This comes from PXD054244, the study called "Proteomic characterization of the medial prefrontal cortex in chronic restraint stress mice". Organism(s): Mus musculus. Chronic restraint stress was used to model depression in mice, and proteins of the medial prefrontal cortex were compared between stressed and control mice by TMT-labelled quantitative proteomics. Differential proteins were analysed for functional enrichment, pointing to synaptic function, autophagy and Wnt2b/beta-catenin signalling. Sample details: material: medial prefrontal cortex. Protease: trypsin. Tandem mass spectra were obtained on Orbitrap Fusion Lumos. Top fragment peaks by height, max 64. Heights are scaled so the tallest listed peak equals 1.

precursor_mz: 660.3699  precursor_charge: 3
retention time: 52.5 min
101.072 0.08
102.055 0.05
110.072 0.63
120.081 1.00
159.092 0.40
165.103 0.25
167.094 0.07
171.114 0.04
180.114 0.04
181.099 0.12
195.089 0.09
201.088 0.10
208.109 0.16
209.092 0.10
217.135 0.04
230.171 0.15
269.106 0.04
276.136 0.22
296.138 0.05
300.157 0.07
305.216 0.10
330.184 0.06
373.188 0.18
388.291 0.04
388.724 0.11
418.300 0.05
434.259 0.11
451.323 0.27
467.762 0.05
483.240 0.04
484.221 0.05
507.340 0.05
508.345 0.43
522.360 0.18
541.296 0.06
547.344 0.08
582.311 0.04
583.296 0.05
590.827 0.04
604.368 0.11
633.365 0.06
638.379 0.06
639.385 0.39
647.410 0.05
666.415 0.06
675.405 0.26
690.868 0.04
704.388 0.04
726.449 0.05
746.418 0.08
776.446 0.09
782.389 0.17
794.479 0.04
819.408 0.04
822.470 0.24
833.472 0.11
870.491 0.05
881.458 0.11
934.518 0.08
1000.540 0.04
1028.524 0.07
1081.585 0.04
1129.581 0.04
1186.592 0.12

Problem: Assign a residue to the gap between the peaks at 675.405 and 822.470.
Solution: The spacing of 147.065 matches phenylalanine (F), whose residue mass is 147.068.

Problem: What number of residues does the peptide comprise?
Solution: Number of residues: 13.

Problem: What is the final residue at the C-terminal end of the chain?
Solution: Residue: lysine (K).

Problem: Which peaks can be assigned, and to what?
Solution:
  102.06 immonium E
  120.08 immonium F
  159.09 immonium W
  276.14 int. GAF
  305.22 intact tag
  434.26 b1
  451.32 y1
  522.36 y2
  547.34 b2
  604.37 b3
  647.41 a4
  675.41 b4
  726.45 y4
  794.48 a5
  822.47 b5

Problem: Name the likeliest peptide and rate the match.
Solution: {"[+304.2071]-ELGAFWTGSGFAK[+304.2071]": "firm"}

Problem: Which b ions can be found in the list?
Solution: b1, b2, b3, b4 and b5.

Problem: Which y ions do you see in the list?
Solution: y1, y2 and y4.